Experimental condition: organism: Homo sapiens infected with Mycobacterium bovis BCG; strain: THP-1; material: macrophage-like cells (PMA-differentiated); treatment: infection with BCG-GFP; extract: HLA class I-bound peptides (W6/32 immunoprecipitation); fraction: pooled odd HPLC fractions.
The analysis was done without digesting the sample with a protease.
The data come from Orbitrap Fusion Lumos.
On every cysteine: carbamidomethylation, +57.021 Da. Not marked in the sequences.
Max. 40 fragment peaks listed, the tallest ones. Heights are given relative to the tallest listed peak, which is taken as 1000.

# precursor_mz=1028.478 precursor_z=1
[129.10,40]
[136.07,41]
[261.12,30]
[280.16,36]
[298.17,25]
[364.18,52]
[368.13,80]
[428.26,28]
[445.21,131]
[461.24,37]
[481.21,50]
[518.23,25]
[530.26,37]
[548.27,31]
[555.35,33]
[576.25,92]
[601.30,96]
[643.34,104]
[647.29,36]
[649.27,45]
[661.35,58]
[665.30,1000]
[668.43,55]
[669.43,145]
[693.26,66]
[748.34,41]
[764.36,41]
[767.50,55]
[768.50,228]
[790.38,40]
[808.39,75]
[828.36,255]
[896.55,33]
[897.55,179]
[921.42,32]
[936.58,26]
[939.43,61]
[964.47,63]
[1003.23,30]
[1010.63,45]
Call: SLYPSIM[Oxidation]MA
Conf.: secure
Modified residues: oxidation on M7
Molecular formula: C45H73N9O14S2
Theoretical neutral mass: 1027.4718 Da
Matched intensity: 70%
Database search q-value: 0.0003
Ions assigned: 136.07 (Imm-Y), 261.12 (internal YP), 280.16 (internal PSI-H2O), 298.17 (internal PSI), 364.18 (b3), 368.13 (y3), 445.21 (internal PSIM[Oxidation]), 461.24 (b4), 481.21 (y4), 530.26 (b5-H2O), 548.27 (b5), 576.25 (internal PSIM[Oxidation]M), 601.30 (y6-CH4SO), 643.34 (b6-H2O), 647.29 (y6-H2O), 661.35 (b6), 665.30 (y6), 764.36 (y7-CH4SO), 790.38 (b7-H2O), 808.39 (b7), 828.36 (y7), 921.42 (b8-H2O), 939.43 (b8), 964.47 (prec-CH4SO)